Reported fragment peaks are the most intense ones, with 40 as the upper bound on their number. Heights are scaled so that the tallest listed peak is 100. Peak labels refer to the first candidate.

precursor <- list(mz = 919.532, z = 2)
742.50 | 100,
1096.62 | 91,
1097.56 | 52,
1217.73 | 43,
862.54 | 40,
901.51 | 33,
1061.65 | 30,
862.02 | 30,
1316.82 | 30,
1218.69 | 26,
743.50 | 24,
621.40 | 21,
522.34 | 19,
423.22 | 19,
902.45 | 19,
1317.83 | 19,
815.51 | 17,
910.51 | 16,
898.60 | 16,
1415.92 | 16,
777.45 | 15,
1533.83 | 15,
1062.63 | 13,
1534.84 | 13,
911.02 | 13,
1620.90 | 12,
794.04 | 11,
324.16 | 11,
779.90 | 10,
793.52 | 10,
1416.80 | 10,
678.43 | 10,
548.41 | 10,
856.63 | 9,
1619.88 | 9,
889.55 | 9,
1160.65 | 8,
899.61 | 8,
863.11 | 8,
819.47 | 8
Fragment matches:
- 548.41: y2
- 742.50: y4
- 898.60: y5
- 1061.65: y6
- 1160.65: y7
- 1217.73: y8
- 1316.82: y9
- 1415.92: y10
- 793.52: y12++
- 862.02: y13++
- 324.16: b3
- 423.22: b4
- 522.34: b5
- 621.40: b6
- 678.43: b7
- 777.45: b8
- 1096.62: b10
- 910.51: precursor-H2O++
- 743.50: y4 isotope
- 899.61: y5 isotope
- 1062.63: y6 isotope
- 1097.56: b10 isotope
- 1218.69: y8 isotope
- 1317.83: y9 isotope
- 1416.80: y10 isotope
Likeliest peptide: DHAVVVGVYRPPPK[+304.2054] 0.99
Elemental formula: C78[13C]7H136N23[15N]O21; Matched intensity: 74%; Backbone bonds with an ion: 11 of 13; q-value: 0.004; Protein match: rRNA 2'-O-methyltransferase fibrillarin (Fbl, P22509); Position in protein: 311-324; Organism: Rattus norvegicus

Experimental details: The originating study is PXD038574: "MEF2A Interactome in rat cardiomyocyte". Species sampled: Rattus norvegicus. Conditions of this sample: strain: Sprague Dawley; material: primary neonatal cardiomyocytes; treatment: anti-Flag immunoprecipitation; medium: DMEM/F12 with 10% fetal bovine serum; mixed conditions: 3 Flag-MEF2A transfected and 3 non-transfected control IPs. Digest: trypsin. The mass spectrometer used was Orbitrap Fusion, with CID as the fragmentation method. Fragment m/z values are accurate only to about 0.5.